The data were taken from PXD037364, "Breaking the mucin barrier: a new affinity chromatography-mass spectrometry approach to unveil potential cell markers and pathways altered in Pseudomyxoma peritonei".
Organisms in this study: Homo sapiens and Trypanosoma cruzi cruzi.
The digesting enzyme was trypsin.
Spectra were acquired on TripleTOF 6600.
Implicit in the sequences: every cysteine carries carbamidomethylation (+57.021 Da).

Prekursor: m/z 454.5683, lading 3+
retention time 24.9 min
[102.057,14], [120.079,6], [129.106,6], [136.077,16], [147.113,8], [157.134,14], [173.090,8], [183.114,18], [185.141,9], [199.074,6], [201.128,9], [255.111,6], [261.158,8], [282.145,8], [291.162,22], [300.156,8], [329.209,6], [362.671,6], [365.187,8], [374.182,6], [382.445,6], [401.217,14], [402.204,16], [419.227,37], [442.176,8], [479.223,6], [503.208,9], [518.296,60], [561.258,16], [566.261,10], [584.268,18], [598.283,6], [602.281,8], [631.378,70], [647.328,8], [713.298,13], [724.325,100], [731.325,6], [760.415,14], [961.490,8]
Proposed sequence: EVATNSELVQSGK
Reliability: very high
Explained intensity: 49%; Bonds covered: 8 of 12; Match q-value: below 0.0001
Matched peaks: 631.378 y6, 518.296 y5, 419.227 y4, 291.162 y3, 584.268 b6-18, 402.204 y4-17, 401.217 y4-18, 760.415 y7, 713.298 b7-18, 147.113 y1, 282.145 b3-18, 300.156 b3, 602.281 b6, 961.490 y9, 731.325 b7